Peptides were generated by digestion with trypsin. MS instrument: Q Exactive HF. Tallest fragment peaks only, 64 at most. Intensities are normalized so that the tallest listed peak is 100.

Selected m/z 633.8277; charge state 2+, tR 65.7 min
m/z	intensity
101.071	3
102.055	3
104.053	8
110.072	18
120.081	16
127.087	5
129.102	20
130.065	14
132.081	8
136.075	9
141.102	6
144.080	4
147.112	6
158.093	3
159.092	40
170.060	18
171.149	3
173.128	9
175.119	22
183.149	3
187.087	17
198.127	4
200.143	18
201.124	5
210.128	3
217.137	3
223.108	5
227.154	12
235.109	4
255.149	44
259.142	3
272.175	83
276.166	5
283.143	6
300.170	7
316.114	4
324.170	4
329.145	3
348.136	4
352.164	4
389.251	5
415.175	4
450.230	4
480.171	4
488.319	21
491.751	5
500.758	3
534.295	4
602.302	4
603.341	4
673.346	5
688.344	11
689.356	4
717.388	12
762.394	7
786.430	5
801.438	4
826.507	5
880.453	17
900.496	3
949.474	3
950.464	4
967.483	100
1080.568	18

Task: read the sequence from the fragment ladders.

The precursor ion at m/z 633.8277 carries charge 2+, so its neutral mass is 1265.641 Da.

Reading the y ions from the C-terminus, with water plus a proton (19.018) as the start:
y1 175.119: +156.101 = R
y2 276.166: +101.047 = T
y3 389.251: +113.085 = L/I
y4 488.319: +99.068 = V
y5 603.341: +115.022 = D
y6 717.388: +114.047 = N
y7 880.453: +163.065 = Y
y8 967.483: +87.030 = S
y9 1080.568: +113.085 = L/I
Going from the last y ion to the whole peptide (MH+): 186.08 = W

Assigned peptide WISYNDVLTR, theoretical mass 1265.640 Da. Caveat: nothing in these steps tells L from I.

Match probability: 0.99
Assigned peaks:
175.119  y1
276.166  y2
389.251  y3
488.319  y4
603.341  y5
717.388  y6
880.453  y7
967.483  y8
1080.568  y9
300.170  b2
158.093  y1-NH3
259.142  y2-NH3
949.474  y8-H2O
950.464  y8-NH3
272.175  a2
173.128  internal-IS-CO
201.124  internal-IS
329.145  internal-NDV
480.171  internal-SYND
136.075  immonium Y
159.092  immonium W